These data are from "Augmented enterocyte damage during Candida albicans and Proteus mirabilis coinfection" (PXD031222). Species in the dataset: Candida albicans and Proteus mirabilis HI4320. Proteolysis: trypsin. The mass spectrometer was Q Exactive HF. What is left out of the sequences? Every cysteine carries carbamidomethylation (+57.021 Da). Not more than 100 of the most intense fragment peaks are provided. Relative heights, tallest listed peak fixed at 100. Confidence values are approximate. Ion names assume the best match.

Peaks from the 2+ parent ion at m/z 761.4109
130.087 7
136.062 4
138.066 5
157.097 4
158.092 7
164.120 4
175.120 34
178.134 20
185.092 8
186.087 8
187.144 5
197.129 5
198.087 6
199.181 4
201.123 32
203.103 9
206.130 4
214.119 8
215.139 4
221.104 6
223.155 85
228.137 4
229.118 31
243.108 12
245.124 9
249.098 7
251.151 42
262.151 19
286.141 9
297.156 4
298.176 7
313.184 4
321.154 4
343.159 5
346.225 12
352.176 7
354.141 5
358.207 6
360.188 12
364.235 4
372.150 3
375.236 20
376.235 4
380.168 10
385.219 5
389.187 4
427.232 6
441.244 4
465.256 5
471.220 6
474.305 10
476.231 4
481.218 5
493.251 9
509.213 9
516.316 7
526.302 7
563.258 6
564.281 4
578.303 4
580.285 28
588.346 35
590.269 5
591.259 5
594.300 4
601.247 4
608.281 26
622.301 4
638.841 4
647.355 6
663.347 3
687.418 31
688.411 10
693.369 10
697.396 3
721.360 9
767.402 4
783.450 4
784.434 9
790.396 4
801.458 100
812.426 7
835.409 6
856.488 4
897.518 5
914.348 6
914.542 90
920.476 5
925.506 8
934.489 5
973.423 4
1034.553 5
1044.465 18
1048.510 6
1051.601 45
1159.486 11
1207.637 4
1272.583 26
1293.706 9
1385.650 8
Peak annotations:
158.092: y1-NH3
175.120: y1
186.087: internal GQ
201.123: a2
214.119: internal NV
223.155: internal HL-CO
228.137: internal LN
229.118: b2
243.108: internal GGQ
245.124: y2-NH3
251.151: internal HL
262.151: y2
286.141: b3
343.159: b4
352.176: b7-H2O(2+)
358.207: y3-NH3
372.150: internal EGGQ
375.236: y3
380.168: internal GGQH
427.232: internal NVNV
441.244: internal LNVN
471.220: b5
474.305: y4
493.251: internal QHLN
526.302: y9(2+)
580.285: a6
588.346: y5
590.269: b6-H2O
591.259: b6-NH3
608.281: b6
638.841: y12-NH3(2+)
647.355: y12(2+)
687.418: y6
693.369: a7
721.360: b7
783.450: y7-H2O
784.434: y7-NH3
801.458: y7
835.409: b8
897.518: y8-NH3
914.542: y8
1048.510: b10
1051.601: y9
1293.706: y12
Interpretation: VEGGQHLNVNVLSR
Confidence in the match: near certain
Other candidates: none
Mods: none; Calculated monoisotopic mass: 1520.8059 Da; Precursor mass error: +0.9 ppm; Source protein: Autonomous glycyl radical cofactor (grcA, B4F057); Species: Proteus mirabilis; Observed mass: 1520.807 Da; Residues whose order the peaks leave open: V1-E2